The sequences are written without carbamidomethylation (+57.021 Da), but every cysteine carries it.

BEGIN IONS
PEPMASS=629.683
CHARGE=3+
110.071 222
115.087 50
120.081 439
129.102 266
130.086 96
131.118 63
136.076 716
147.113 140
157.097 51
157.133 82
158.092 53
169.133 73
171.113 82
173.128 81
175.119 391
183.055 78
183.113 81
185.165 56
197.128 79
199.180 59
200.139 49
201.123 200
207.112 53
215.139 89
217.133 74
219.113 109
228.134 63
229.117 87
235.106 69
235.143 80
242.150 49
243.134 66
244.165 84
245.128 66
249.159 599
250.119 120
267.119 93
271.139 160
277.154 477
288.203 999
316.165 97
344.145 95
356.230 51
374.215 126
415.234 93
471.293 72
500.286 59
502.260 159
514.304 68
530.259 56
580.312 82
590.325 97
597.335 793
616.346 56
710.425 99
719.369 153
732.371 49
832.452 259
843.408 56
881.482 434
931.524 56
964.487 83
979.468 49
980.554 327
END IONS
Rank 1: VPFAVVGANTVIETEGKR 90%
Molecular formula: C84H139N23O26
Calculated monoisotopic mass: 1886.0262 Da
Explained intensity: 17%
Bonds covered: 8 of 17
Neutral mass: 1886.027 Da
Assigned peaks: immonium F = 120.081, y1-NH3 = 158.092, a2 = 169.133, y1 = 175.119, b2 = 197.128, b4 = 415.234, b5 = 514.304, y5 = 590.325, y6 = 719.369, y7 = 832.452, y8 = 931.524

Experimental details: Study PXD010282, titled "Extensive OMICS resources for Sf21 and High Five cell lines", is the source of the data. Species listed for the study: Spodoptera frugiperda and Trichoplusia ni. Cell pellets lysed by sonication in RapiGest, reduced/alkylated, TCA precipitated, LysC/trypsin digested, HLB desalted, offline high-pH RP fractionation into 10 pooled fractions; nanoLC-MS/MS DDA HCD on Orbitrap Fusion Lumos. Sample conditions: strain: Sf21; material: cells; extract: tryptic peptides, high pH reversed-phase prefractionated; method: MaxQuant Andromeda peak list, HCD FTMS. Proteolytic enzyme: trypsin. The software merged each recognised isotope cluster into one peak at charge 1.